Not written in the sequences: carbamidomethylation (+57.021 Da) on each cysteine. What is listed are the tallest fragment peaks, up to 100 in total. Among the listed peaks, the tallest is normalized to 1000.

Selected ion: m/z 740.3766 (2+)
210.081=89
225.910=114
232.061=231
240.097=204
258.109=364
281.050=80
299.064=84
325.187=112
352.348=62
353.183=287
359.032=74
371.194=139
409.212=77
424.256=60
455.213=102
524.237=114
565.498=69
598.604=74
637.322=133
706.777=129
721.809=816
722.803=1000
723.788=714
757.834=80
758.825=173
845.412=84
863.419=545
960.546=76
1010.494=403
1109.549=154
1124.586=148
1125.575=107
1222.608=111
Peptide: EQIVFPEIDFDK
Match confidence: 99%
Competing matches: none found
Modifications: none
Calculated monoisotopic mass: 1478.7293 Da
Intensity explained: 37%
Backbone bonds with an ion: 7 of 11
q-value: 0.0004
Observed mass: 1478.739 Da
Residues the ladder does not order: E1-Q2, P6-E7, F10-K12
Annotated peaks: 240.097: b2-H2O+ | 258.109: b2+ | 353.183: b3-H2O+ | 371.194: b3+ | 409.212: y3+ | 455.213: internal PEID | 524.237: y4+ | 637.322: y5+ | 845.412: y7-H2O+ | 863.419: y7+ | 1010.494: y8+ | 1109.549: y9+

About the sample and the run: SDS lysis with sonication, acetone precipitation, solubilisation in urea, RapiGest or deoxycholate, reduction and alkylation, trypsin digestion, C18 desalting, PTMScan acetyl-lysine immunoaffinity enrichment, LC-MS/MS on a Q Exactive HF. The enzyme used for digestion was trypsin. The instrument was Q Exactive HF, and the fragmentation method was HCD.